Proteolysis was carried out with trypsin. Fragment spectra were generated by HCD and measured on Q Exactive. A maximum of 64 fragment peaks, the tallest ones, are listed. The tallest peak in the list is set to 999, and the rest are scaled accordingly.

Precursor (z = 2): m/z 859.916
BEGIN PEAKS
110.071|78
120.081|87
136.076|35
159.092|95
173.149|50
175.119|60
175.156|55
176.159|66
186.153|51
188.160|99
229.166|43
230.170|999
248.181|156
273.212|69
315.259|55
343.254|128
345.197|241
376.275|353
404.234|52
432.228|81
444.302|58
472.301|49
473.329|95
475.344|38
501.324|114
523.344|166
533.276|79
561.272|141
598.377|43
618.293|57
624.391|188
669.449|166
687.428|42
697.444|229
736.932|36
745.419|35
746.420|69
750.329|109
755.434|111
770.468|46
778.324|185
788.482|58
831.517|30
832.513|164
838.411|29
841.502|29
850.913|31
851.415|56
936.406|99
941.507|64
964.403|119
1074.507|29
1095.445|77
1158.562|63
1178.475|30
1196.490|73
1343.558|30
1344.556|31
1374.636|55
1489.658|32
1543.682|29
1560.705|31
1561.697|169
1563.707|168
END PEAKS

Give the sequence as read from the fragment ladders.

The precursor's neutral mass is 1717.817 Da, given m/z 859.916 and charge 2+.

y ions in order from the C-terminus, measured from water plus a proton (19.018):
y1 376.275: +357.257 = K(+229.16)
y2 523.344: +147.069 = F
y3 624.391: +101.047 = T
y4 755.434: +131.043 = M
y5 941.507: +186.073 = W
y7 1158.562: +217.055 = a gap that may be C(+57.02) + G (this step gives no order)
y9 1374.636: +216.074 = a gap that may be D + T, or E + S (this step gives no order)
End of the y ladder to MH+: 344.19 = D with the terminal +229.16

b series read N-terminus first; origin at a proton (1.007):
b1 345.197: +344.190 = D with the terminal +229.16
b2 432.228: +87.031 = S
b3 561.272: +129.044 = E
b4 618.293: +57.021 = G
b5 778.324: +160.031 = C(+57.02)
b6 964.403: +186.079 = W
b7 1095.445: +131.042 = M
b8 1196.490: +101.045 = T
b9 1343.558: +147.068 = F
Beyond the last b ion, up to the whole peptide (MH+, less water): 357.26 = K(+229.16)

Peptide: (tmt)-DSEGC(cam)WMTFK(tmt) | calculated mass: 1717.821 Da.

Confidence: secure
Peak labels:
m/z 230.170: cleaved tag
m/z 376.275: y1
m/z 345.197: b1
m/z 624.391: y3
m/z 778.324: b5
m/z 523.344: y2
m/z 561.272: b3
m/z 964.403: b6
m/z 755.434: y4
m/z 750.329: a5
m/z 936.406: a6
m/z 159.092: W immonium
m/z 120.081: F immonium
m/z 432.228: b2
m/z 533.276: a3
m/z 1095.445: b7
m/z 1196.490: b8
m/z 941.507: y5
m/z 1158.562: y7
m/z 618.293: b4
m/z 851.415: precursor-H2O²⁺ 13C
m/z 1374.636: y9
m/z 404.234: a2
m/z 1344.556: b9 13C
m/z 850.913: precursor-H2O²⁺
m/z 1178.475: b8-H2O
m/z 1343.558: b9